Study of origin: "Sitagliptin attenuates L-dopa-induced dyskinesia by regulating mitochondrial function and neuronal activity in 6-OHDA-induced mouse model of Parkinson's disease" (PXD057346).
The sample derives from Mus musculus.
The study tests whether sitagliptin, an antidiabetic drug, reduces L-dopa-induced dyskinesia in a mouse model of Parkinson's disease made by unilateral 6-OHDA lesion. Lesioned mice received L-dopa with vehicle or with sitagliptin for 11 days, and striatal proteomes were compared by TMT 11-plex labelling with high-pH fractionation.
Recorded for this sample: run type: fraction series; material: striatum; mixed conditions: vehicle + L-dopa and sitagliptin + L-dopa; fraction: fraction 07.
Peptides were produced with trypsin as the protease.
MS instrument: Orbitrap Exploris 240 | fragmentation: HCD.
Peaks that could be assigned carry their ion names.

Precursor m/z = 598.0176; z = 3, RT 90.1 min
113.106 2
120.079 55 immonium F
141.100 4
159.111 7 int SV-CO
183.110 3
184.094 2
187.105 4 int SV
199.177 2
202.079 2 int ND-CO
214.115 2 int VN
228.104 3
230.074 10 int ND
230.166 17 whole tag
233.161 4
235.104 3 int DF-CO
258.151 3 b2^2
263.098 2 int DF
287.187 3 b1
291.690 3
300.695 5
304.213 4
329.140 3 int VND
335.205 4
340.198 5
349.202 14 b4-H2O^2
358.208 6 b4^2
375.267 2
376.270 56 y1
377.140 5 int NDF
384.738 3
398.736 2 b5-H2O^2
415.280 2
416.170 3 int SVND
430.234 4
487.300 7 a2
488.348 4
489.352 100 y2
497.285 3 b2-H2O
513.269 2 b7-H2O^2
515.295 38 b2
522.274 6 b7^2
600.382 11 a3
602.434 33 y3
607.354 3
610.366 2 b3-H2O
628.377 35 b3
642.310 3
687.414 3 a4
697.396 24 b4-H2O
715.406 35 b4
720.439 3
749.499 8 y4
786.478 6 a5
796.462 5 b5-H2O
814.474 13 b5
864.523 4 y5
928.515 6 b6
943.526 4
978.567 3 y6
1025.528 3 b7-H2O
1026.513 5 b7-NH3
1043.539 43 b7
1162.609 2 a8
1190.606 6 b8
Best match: [TMT6plex]-GK[Succinyl]ISVNDFIIK[TMT6plex]
How sure: good
Monoisotopic mass: 1791.0548 Da
Intensity explained: 89%
Bond coverage: 10 of 10
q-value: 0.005
Protein's organism: Mus musculus
Measured neutral mass: 1791.031 Da